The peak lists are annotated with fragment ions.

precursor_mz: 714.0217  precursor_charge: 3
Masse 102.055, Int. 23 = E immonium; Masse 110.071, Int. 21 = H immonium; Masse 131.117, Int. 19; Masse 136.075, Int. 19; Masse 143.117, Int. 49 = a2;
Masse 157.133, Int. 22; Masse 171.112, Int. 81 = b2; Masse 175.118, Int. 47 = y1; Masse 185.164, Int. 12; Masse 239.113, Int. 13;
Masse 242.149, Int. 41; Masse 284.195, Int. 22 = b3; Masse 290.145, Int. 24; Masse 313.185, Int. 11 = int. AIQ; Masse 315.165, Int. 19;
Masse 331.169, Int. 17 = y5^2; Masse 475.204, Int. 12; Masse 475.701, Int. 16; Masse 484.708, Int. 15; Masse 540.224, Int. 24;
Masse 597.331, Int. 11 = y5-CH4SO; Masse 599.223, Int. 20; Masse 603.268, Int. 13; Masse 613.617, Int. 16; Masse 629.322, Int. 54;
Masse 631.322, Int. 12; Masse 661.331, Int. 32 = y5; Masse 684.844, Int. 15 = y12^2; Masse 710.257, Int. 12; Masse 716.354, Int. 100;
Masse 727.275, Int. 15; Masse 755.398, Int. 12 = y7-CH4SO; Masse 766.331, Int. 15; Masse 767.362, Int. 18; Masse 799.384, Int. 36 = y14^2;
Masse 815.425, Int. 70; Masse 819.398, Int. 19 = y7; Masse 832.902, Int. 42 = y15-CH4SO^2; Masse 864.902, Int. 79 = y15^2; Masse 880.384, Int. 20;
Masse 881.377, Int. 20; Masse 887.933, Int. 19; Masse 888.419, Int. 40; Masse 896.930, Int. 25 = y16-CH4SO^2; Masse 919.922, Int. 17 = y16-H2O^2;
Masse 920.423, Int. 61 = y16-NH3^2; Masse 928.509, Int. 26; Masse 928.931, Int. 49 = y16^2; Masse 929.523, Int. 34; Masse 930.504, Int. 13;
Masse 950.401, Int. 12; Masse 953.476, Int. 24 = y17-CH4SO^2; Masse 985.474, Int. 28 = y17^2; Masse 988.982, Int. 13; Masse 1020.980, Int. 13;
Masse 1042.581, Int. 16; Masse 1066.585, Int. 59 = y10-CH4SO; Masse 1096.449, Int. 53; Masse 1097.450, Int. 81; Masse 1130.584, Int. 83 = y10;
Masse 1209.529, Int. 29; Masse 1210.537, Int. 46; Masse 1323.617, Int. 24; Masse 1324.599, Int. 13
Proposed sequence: VAIQMNDTHPTLSAPELM[Oxidation]R (prob. 99%)
Mods: oxidation on M18 | Formula: C90H150N26O30S2 | Calculated monoisotopic mass: 2139.0453 Da | Protein's organism: Marchantia polymorpha | Observed mass: 2139.043 Da

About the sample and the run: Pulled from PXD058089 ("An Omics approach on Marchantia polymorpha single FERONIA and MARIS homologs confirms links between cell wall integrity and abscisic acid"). Sample origin: Marchantia polymorpha. Conditions of this sample: run type: fraction series; material: thallus with rhizoids; pooled conditions: Tak-1, Tak-2, Mpfer-1, Mpmri-1; extract: strong cation exchange fractionation; fraction: SCX fraction 7. Protease for the digest: trypsin. Instrument = Q Exactive Plus; fragmentation = HCD.